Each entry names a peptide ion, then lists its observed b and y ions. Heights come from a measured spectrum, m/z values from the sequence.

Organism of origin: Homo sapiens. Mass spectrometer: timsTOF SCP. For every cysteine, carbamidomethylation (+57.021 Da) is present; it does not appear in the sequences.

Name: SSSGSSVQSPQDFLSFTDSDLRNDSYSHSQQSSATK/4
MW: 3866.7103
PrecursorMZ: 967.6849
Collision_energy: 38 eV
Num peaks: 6
406.157 59 b5
592.257 76 b7
720.316 80 b8
807.348 61 b9
848.388 100 y15^2
904.930 43 y16^2

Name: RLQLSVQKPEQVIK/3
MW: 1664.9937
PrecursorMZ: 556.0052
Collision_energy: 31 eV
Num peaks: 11
357.213 67 y6^2
398.251 73 b3
511.335 42 b4
616.366 35 y5
697.436 51 b6
713.419 100 y6
760.451 55 b13^2
825.494 50 b7
841.514 42 y7
953.589 45 b8
969.573 41 y8

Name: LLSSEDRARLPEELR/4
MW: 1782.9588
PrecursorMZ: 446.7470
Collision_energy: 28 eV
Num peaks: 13
288.203 80 y2
322.174 94 y5^2
417.246 100 y3
546.288 81 y4
570.336 53 y9^2
619.846 67 b11^2
627.849 76 y10^2
643.341 83 y5
735.887 65 y12^2
748.889 33 b13^2
756.425 51 y6
779.403 53 y13^2
983.563 17 y8